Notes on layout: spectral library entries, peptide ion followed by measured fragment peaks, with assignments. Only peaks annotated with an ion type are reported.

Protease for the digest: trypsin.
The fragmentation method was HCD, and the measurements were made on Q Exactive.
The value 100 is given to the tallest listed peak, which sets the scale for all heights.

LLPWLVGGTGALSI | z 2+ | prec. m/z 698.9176
219.134 = 100 y2 | 397.224 = 45 int(LPW) | 132.102 = 32 y1 |
199.181 = 31 a2 | 496.292 = 30 int(PWLV) | 201.124 = 24 y2-H2O |
722.461 = 22 b6 | 227.176 = 21 b2 | 510.308 = 19 b4 |
1065.617 = 19 b11 | 675.369 = 15 y8 | 623.392 = 15 b5 |
774.440 = 8 y9 | 332.218 = 7 y3 | 657.356 = 7 y8-H2O |
1047.600 = 6 b11-H2O | 482.311 = 6 a4 | 329.181 = 6 int(GALS)
Reliability: confident

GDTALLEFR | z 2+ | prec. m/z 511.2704
677.398 = 100 y5 | 564.314 = 89 y4 | 86.097 = 55 immonium L/I |
322.188 = 44 y2 | 451.229 = 42 y3 | 748.434 = 38 y6 |
120.081 = 37 immonium F | 327.130 = 36 b4-H2O | 74.061 = 33 immonium T |
274.103 = 32 b3 | 256.093 = 32 b3-H2O | 175.119 = 25 y1 |
173.092 = 16 int(TA) | 345.140 = 14 b4 | 173.056 = 13 b2 |
145.097 = 13 int(TA-CO) | 416.240 = 13 y7-H2O++ | 84.045 = 12 immonium E-H2O |
849.479 = 12 y7 | 145.061 = 9 a2 | 458.228 = 8 b5 |
185.128 = 7 int(AL) | 155.082 = 7 int(TA-H2O) | 268.167 = 7 int(TAL-H2O) |
339.203 = 7 y5++ | 286.176 = 7 int(TAL) | 157.134 = 6 int(AL-CO) |
440.214 = 6 b5-H2O | 102.055 = 6 immonium E | 305.161 = 5 y2-NH3 |
158.093 = 5 y1-NH3
Reliability: confident